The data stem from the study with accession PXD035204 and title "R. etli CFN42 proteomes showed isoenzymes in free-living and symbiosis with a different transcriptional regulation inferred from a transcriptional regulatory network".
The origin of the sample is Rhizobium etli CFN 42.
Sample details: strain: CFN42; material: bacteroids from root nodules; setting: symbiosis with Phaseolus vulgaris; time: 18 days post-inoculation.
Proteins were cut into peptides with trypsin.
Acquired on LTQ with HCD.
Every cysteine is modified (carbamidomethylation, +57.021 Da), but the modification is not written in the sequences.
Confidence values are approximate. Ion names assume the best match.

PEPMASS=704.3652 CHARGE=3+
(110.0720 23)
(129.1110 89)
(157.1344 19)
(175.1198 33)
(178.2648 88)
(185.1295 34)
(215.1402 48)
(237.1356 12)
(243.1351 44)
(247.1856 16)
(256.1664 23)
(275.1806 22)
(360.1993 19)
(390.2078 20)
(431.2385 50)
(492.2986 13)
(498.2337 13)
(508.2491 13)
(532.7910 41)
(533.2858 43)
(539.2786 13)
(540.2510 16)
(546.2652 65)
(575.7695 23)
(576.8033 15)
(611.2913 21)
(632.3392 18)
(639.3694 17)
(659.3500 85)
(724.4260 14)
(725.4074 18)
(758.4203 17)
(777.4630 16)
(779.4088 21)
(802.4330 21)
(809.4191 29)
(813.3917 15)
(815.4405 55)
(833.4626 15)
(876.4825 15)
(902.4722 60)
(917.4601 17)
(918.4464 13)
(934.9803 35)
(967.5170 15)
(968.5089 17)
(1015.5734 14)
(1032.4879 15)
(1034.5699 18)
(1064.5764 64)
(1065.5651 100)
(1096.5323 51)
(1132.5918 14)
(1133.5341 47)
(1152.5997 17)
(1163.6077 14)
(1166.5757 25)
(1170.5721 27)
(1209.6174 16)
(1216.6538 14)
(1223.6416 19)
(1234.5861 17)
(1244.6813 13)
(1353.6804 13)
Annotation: 175.1198 -> y1 +R, 360.1993 -> y4 +GGA, 431.2385 -> y5 +A, 546.2652 -> y6 +D, 659.3500 -> y7 +L, 758.4203 -> y8 +V, 815.4405 -> y9 +G, 902.4722 -> y10 +S, 934.9803 -> y20^2+, 243.1351 -> b2 +LE, 1096.5323 -> b11, 1209.6174 -> b12 +L, 1353.6804 -> b14 +SG, 215.1402 -> a2, 256.1664 -> int(AAL), 110.0720 -> H immonium
Match: LESALSEHSAALSGVLDAGGAR (confidence 99%)
PTMs: none
Molecular formula: C88H147N27O33
Error: +3.9 ppm
Share of listed intensity explained: 35%
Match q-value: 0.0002
From protein: Hypothetical conserved protein (RHE_CH02340, Q2K7R6)
Residues: 1169-1190
Species: Rhizobium etli
Observed mass: 2110.074 Da
Order not shown by the fragments: L1-E2, S3-A11, G19-A21